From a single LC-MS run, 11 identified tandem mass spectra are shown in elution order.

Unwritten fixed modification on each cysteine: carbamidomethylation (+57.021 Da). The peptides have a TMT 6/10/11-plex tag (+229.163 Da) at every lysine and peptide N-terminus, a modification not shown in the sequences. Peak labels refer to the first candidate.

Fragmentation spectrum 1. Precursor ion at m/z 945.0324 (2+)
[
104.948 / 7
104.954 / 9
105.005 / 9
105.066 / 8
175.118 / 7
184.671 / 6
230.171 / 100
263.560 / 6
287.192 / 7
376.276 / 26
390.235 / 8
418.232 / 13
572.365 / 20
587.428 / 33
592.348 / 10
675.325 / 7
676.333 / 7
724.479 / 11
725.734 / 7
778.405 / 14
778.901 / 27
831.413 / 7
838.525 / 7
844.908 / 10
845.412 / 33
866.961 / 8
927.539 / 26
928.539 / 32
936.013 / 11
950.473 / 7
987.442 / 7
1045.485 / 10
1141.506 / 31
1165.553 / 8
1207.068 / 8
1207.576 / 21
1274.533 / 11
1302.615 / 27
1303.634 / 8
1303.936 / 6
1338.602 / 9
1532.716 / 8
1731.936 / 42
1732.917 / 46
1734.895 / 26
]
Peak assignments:
376.28,y1+
592.35,y3+
778.41,y5+
1165.55,y8+
1302.62,y9+
587.43,b1+
724.48,b2+
838.53,b3+
936.01,p-H2O++
Peptide: KHNLCGESEK - confident, 99%
Formula: C72[13C]12H140N19[15N]3O24S; Mass error: +3.0 ppm; Share of listed intensity explained: 20%; Protein match: Glutathione S-transferase Mu 2 (GSTM2, P28161); Residues: 83-92; Observed mass: 1888.050 Da

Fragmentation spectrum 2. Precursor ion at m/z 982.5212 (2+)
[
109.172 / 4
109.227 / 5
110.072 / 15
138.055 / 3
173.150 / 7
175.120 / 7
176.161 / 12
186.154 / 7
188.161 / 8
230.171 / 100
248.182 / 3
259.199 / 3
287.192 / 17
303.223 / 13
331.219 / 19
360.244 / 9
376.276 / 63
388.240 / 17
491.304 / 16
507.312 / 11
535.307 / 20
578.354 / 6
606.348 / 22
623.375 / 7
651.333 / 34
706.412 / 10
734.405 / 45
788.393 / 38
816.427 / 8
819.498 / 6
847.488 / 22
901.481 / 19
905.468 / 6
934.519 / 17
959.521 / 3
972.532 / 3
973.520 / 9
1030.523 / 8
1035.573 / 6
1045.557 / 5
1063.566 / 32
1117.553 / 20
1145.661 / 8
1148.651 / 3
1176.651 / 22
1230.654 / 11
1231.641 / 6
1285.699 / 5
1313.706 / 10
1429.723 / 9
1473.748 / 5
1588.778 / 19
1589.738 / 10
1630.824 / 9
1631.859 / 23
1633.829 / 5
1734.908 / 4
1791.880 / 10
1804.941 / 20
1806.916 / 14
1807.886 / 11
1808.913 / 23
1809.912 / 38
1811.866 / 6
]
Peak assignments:
376.28,y1+
491.30,y2+
651.33,y3+
788.39,y4+
901.48,y5+
1030.52,y6+
1117.55,y7+
1429.72,y10+
287.19,b1+
388.24,b2+
535.31,b3+
606.35,b4+
734.41,b5+
847.49,b6+
934.52,b7+
1063.57,b8+
1176.65,b9+
1313.71,b10+
1473.75,b11+
1588.78,b12+
1045.56,b8-H2O+
259.20,a1+
360.24,a2+
507.31,a3+
578.35,a4+
706.41,a5+
819.50,a6+
1035.57,a8+
1148.65,a9+
973.52,p-H2O++
110.07,Imm-H
230.17,whole tag
Peptide: GTFAQLSELHCDK - confident, 99%
Formula: C80[13C]8H140N20[15N]2O26S; Mass error: +2.0 ppm; Share of listed intensity explained: 67%; Observed mass: 1963.028 Da

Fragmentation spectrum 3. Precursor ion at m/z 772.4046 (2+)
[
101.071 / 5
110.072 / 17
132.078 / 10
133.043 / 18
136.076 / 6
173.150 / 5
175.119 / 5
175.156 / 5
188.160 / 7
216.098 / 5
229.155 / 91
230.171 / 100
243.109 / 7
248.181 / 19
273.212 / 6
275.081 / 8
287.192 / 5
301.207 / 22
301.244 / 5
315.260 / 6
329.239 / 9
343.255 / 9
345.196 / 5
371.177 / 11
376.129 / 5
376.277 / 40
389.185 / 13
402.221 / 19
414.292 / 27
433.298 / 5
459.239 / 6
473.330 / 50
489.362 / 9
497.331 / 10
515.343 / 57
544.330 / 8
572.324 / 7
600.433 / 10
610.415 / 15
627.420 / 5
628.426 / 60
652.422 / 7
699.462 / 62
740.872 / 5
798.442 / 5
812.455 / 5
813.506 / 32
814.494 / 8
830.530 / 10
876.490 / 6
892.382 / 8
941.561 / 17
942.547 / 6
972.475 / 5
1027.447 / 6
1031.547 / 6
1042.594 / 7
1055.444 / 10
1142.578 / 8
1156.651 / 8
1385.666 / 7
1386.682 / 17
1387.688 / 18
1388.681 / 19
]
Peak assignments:
376.28,y1+
489.36,y2+
652.42,y3+
812.46,y4+
972.48,y5+
1142.58,y7+
287.19,b1+
402.22,b2+
459.24,b3+
572.32,b4+
892.38,b6+
1055.44,b7+
544.33,a4+
1027.45,a7+
133.04,Imm-C(cam)
136.08,Imm-Y
230.17,whole tag
Peptide: GDGLCCYLK - fairly confident, 90%
Formula: C61[13C]8H112N14[15N]2O19S2; Mass error: +0.4 ppm; Share of listed intensity explained: 26%; Protein match: 17S U2 SnRNP complex component HTATSF1 (HTATSF1, O43719); Residues: 182-190; Observed mass: 1542.795 Da

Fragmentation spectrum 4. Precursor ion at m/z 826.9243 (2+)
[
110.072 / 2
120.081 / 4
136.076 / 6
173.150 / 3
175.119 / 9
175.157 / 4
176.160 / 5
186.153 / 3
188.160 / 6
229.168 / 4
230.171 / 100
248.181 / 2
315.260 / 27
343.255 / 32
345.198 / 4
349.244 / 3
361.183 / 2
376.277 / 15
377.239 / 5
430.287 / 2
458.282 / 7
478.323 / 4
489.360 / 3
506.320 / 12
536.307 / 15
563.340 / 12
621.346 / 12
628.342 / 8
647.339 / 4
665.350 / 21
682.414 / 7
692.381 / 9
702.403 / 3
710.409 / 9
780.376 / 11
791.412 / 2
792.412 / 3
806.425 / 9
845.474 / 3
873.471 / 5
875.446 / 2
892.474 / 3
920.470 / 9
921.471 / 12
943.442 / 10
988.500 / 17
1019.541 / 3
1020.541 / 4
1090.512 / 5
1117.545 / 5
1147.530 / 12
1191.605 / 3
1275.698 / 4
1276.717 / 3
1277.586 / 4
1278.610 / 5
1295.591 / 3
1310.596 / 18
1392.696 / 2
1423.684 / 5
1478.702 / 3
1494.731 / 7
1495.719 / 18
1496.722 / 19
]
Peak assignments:
376.28,y1+
536.31,y2+
665.35,y3+
780.38,y4+
943.44,y5+
1090.51,y6+
1147.53,y7+
1310.60,y8+
343.26,b1+
506.32,b2+
563.34,b3+
710.41,b4+
873.47,b5+
988.50,b6+
1117.55,b7+
1277.59,b8+
647.34,y3-H2O+
315.26,a1+
478.32,a2+
682.41,a4+
845.47,a5+
120.08,Imm-F
136.08,Imm-Y
230.17,whole tag
Peptide: IYGFYDECK - confident, 99%
Formula: C71[13C]8H115N13[15N]2O21S; Mass error: +1.1 ppm; Share of listed intensity explained: 62%; Observed mass: 1651.834 Da

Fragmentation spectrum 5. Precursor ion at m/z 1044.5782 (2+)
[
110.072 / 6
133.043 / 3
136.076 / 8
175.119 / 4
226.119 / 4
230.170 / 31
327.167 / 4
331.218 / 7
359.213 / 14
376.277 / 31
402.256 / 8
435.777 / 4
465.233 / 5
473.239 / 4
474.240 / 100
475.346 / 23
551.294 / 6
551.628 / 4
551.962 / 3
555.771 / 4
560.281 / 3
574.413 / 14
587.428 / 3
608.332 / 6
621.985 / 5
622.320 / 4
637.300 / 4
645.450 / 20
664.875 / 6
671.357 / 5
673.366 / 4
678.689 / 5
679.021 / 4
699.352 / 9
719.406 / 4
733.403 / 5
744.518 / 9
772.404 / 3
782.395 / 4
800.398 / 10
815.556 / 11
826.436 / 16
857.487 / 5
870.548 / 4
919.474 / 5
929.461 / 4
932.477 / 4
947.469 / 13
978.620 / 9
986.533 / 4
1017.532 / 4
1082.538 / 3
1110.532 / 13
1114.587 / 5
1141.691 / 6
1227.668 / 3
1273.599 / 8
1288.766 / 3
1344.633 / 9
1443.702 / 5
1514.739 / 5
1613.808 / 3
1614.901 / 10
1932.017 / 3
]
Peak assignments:
376.28,y1+
475.35,y2+
574.41,y3+
645.45,y4+
744.52,y5+
815.56,y6+
978.62,y7+
1141.69,y8+
1614.90,y12+
359.21,b1+
474.24,b2+
699.35,b4+
800.40,b5+
947.47,b6+
1110.53,b7+
1273.60,b8+
1344.63,b9+
1443.70,b10+
1514.74,b11+
1613.81,b12+
782.40,b5-H2O+
929.46,b6-H2O+
331.22,a1+
671.36,a4+
772.40,a5+
919.47,a6+
1082.54,a7+
226.12,int PQ
327.17,int PQT
637.30,int PQTFY
136.08,Imm-Y
230.17,whole tag
Peptide: EDPQTFYYAVAVVK - confident, 99%
Formula: C93[13C]8H152N18[15N]2O27; Mass error: +3.5 ppm; Share of listed intensity explained: 73%; Protein match: Serotransferrin (TF, P02787); Residues: 108-121; Observed mass: 2087.142 Da

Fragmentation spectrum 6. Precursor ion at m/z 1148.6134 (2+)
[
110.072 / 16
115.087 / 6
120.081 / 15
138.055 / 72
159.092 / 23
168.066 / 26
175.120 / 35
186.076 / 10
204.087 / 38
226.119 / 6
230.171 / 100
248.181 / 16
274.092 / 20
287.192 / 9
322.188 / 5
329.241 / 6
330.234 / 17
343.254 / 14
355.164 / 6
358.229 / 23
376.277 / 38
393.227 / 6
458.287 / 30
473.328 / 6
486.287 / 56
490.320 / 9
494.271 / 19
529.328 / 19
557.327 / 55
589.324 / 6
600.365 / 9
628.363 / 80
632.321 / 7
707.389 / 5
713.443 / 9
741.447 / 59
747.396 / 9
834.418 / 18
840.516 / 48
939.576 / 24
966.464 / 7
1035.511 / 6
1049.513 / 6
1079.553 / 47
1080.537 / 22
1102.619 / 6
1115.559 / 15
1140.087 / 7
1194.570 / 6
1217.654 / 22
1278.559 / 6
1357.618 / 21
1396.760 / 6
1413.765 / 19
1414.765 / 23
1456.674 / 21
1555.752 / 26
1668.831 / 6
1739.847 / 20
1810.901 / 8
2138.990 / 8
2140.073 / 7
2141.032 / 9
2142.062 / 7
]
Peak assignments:
175.12,y1+
393.23,y3+
494.27,y4+
966.46,y8+
1079.55,y9+
1194.57,y10+
1357.62,y11+
1555.75,y13+
1668.83,y14+
1810.90,y16+
287.19,b1+
358.23,b2+
486.29,b3+
557.33,b4+
628.36,b5+
741.45,b6+
840.52,b7+
939.58,b8+
1217.65,b10+
1414.77,b12-NH3+
330.23,a2+
458.29,a3+
529.33,a4+
600.37,a5+
1140.09,p-NH3++
120.08,Imm-F
230.17,whole tag
Peptide: GAQAAIVVYDITNQETFAR - confident, 99%
Formula: C99[13C]4H163N26[15N]O32; Mass error: +2.6 ppm; Share of listed intensity explained: 60%; Protein match: Ras-related protein Rab-5B (RAB5B, P61020); Residues: 92-110; Observed mass: 2295.212 Da

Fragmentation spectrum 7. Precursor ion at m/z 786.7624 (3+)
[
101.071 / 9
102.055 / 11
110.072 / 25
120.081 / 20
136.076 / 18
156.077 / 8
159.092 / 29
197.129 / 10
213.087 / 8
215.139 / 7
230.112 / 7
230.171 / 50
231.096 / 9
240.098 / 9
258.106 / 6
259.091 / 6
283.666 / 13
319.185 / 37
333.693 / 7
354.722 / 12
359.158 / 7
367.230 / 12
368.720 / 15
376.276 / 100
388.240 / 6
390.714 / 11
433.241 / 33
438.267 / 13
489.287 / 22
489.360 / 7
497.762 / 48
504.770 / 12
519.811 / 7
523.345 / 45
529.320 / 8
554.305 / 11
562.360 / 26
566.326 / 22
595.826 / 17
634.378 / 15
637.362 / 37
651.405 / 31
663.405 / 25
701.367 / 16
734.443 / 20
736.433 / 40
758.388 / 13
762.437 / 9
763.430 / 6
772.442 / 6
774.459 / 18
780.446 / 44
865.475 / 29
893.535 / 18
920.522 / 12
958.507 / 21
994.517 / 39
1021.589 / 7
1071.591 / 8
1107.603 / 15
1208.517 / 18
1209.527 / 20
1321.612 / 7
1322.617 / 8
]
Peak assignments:
376.28,y1+
523.35,y2+
651.41,y3+
780.45,y4+
893.54,y5+
1021.59,y6+
367.23,b1+
438.27,b2+
566.33,b3+
283.67,b3++
637.36,b4+
319.19,b4++
736.43,b5+
368.72,b5++
865.48,b6+
433.24,b6++
994.52,b7+
497.76,b7++
1107.60,b8+
554.31,b8++
634.38,y3-NH3+
762.44,y4-H2O+
595.83,b9-H2O++
197.13,int LT-H2O
213.09,int TE-H2O
215.14,int LT
231.10,int TE
259.09,int EE
359.16,int TEQ
101.07,Imm-Q
102.06,Imm-E
110.07,Imm-H
120.08,Imm-F
230.17,whole tag
Peptide: HAQAVEELTEQLEQFK - confident, 99%
Formula: C99[13C]8H170N24[15N]2O33; Mass error: +0.9 ppm; Share of listed intensity explained: 67%; Protein match: Myosin-11 (MYH11, P35749); Residues: 1201-1216; Observed mass: 2357.265 Da

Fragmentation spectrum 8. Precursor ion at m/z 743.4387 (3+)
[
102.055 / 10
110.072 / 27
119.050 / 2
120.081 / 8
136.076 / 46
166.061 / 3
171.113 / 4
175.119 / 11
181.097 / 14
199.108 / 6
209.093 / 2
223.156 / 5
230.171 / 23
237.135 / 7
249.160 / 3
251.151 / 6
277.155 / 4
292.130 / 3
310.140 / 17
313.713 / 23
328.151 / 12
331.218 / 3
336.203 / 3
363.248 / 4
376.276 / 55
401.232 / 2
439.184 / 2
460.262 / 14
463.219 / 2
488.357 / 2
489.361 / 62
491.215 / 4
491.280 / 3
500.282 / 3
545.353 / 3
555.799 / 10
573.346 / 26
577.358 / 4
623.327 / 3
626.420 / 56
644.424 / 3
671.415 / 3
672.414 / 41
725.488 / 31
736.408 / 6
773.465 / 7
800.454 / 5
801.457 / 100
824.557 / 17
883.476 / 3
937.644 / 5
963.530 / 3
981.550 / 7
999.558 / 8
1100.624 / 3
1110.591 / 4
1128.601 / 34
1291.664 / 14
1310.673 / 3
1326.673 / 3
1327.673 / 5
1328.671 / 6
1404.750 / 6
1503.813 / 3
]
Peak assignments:
376.28,y1+
489.36,y2+
626.42,y3+
313.71,y3++
725.49,y4+
363.25,y4++
824.56,y5+
937.64,y6+
331.22,b1+
460.26,b2+
573.35,b3+
672.41,b4+
801.46,b5+
999.56,b7+
1128.60,b8+
1291.66,b9+
1404.75,b10+
1503.81,b11+
981.55,b7-H2O+
1110.59,b8-H2O+
545.35,a3+
773.47,a5+
171.11,int PT-CO
181.10,int PT-H2O
199.11,int PT
223.16,int HL-CO
237.14,int VH
249.16,int YL-CO
251.15,int HL
277.16,int YL
310.14,int EPT-H2O
328.15,int EPT
336.20,int VVH
491.22,int PTEY
102.06,Imm-E
110.07,Imm-H
136.08,Imm-Y
230.17,whole tag
Peptide: TELVEPTEYLVVHLK - confident, 99%
Formula: C98[13C]8H172N20[15N]2O29; Mass error: +3.3 ppm; Share of listed intensity explained: 87%; Protein match: Aminopeptidase N (ANPEP, P15144); Residues: 153-167; Observed mass: 2227.294 Da
Probably co-isolated: YETLFQALDR [z=2] - y1+ 175.12, b3+ 623.33, b4+ 736.41, b5+ 883.48, y8+ 963.53

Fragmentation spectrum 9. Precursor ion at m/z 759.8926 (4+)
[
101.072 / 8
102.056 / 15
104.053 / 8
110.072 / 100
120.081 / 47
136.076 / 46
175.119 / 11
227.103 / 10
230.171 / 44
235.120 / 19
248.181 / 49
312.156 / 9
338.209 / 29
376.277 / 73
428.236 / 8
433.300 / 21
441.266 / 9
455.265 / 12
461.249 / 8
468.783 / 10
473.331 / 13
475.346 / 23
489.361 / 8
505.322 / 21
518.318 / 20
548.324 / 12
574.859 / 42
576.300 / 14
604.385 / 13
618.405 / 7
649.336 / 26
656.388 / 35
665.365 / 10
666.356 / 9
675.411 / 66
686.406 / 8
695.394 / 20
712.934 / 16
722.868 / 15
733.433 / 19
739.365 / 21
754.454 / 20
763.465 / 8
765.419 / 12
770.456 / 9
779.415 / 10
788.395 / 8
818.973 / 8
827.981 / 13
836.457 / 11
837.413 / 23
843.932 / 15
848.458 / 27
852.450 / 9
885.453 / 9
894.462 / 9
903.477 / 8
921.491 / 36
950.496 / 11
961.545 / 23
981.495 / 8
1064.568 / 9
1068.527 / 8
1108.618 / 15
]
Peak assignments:
376.28,y1+
505.32,y2+
618.41,y3+
666.36,b3+
765.42,b4+
836.46,b5+
1064.57,b7+
101.07,Imm-Q
102.06,Imm-E
104.05,Imm-M
120.08,Imm-F
136.08,Imm-Y
230.17,whole tag
Peptide: LCYVALDFEQEMATVASSSSLEK - fairly confident, 90%
Formula: C127[13C]8H216N28[15N]2O44S2; Mass error: +5.8 ppm; Share of listed intensity explained: 25%; Protein match: POTE ankyrin domain family member F (POTEF, A5A3E0); Residues: 916-938; Observed mass: 3035.541 Da

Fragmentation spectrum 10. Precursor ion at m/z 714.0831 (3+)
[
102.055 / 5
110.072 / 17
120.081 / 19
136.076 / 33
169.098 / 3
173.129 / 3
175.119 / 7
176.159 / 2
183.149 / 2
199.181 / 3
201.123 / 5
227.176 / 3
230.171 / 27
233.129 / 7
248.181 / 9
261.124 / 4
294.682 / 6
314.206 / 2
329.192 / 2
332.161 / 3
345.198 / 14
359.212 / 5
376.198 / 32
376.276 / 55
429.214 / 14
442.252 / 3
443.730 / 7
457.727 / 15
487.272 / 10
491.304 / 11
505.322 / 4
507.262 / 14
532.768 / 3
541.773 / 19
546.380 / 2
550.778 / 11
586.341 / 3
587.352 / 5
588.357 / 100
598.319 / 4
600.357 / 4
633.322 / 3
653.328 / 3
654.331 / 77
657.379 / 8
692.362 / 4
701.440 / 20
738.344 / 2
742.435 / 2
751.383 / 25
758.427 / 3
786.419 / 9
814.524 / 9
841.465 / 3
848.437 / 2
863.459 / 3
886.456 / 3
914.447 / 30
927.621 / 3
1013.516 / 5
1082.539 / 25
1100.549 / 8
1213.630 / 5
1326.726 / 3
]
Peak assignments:
376.28,y1+
491.30,y2+
588.36,y3+
294.68,y3++
701.44,y4+
814.52,y5+
345.20,b1+
442.25,b2+
654.33,b4+
751.38,b5+
914.45,b6+
1013.52,b7+
1100.55,b8+
1213.63,b9+
1326.73,b10+
1082.54,b8-H2O+
886.46,a6+
173.13,int SL-CO
199.18,int LL-CO
201.12,int SL
227.18,int LL
233.13,int PY-CO
261.12,int PY
314.21,int SLL
136.08,Imm-Y
230.17,whole tag
Peptide: DPPDPYVSLLLLPDK - confident, 99%
Formula: C95[13C]8H164N18[15N]2O28; Mass error: +1.9 ppm; Share of listed intensity explained: 65%; Protein match: Extended synaptotagmin-1 (ESYT1, Q9BSJ8); Residues: 1004-1018; Observed mass: 2139.227 Da

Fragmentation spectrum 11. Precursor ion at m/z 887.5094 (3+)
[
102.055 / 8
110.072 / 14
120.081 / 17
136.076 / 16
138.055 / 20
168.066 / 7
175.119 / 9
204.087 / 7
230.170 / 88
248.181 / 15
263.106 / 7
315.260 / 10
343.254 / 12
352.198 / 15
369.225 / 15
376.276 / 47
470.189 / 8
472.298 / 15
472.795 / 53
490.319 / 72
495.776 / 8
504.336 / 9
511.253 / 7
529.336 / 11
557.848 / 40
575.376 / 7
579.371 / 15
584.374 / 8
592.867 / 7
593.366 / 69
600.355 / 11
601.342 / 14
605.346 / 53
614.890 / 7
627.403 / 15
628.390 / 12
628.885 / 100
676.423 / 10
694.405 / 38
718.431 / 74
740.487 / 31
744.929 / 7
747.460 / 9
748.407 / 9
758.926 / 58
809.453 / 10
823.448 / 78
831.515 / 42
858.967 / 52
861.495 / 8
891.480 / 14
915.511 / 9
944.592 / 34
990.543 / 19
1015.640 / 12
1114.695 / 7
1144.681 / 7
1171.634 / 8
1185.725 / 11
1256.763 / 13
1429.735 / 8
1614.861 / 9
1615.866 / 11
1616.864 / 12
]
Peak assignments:
376.28,y1+
490.32,y2+
605.35,y3+
718.43,y4+
831.52,y5+
1015.64,y7+
1144.68,y8+
472.80,b4++
529.34,b5++
1114.70,b6+
557.85,b6++
1185.73,b7+
593.37,b7++
1256.76,b8+
628.89,b8++
694.41,b9++
758.93,b10++
823.45,b11++
858.97,b12++
915.51,b13++
102.06,Imm-E
230.17,whole tag
Peptide: KIEDLGAAMEEALILDNK - confident, 98%
Formula: C109[13C]12H205N24[15N]3O36S; Mass error: -0.4 ppm; Share of listed intensity explained: 65%; Protein match: Spectrin alpha chain, non-erythrocytic 1 (SPTAN1, Q13813); Residues: 2264-2281; Observed mass: 2659.506 Da

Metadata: The sample was sourced from Homo sapiens. Sample details: run type: fraction series; material: synovial tissue; mixed groups: rheumatoid arthritis pools and osteoarthritis pools; extract: high pH reversed-phase peptide fraction. enzyme=trypsin. Note that the data were acquired on Q Exactive with HCD fragmentation.